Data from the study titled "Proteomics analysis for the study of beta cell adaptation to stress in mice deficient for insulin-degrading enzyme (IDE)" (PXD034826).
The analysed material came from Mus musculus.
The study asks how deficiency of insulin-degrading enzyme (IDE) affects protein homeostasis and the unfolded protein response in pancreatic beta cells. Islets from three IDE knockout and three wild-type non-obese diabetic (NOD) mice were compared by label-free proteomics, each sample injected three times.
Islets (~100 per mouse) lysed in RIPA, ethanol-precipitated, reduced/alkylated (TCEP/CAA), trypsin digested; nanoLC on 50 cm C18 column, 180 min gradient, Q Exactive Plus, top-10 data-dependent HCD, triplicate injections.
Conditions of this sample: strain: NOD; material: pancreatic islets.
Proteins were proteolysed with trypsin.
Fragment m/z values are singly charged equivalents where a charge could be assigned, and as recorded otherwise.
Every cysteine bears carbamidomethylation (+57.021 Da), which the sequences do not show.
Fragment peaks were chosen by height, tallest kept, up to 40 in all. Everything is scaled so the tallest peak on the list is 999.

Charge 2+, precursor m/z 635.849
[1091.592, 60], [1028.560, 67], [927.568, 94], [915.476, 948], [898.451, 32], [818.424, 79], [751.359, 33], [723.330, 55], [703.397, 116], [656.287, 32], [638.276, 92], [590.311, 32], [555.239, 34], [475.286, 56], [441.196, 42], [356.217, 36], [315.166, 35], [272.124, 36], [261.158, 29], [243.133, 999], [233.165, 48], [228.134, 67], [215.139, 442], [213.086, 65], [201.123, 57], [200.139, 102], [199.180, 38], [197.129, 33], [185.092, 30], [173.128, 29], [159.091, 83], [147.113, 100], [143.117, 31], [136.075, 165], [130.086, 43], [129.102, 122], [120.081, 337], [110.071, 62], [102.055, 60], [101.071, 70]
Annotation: 147.113 is y1 +K, 475.286 is y4 +NTI, 590.311 is y5 +D, 703.397 is y6 +L, 818.424 is y7 +D, 915.476 is y8 +P, 1028.560 is y9 +I, 243.133 is b2 +LE, 356.217 is b3 +I, 129.102 is y1-H2O, 130.086 is y1-NH3, 898.451 is y8-NH3, 215.139 is a2, 185.092 is internal-PD-CO, 213.086 is internal-PD, 441.196 is internal-PDLD, 555.239 is internal-PDLDN, 656.287 is internal-PDLDNT, 102.055 is immonium E
Candidate peptides: {"LEIPDLDNTIK": "almost certain, 99%"}
PTMs: none; Monoisotopic mass: 1269.6816 Da; Cleavages seen: 7 of 10; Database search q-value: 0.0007; Source protein: Very-long-chain 3-oxoacyl-CoA reductase (Hsd17b12, O70503); Position in protein: 145-155; Protein's organism: Mus musculus; Measured neutral mass: 1269.683 Da; Cleavage: one end was not made by the enzyme; Residues the ladder does not order: L1-E2, N8-I10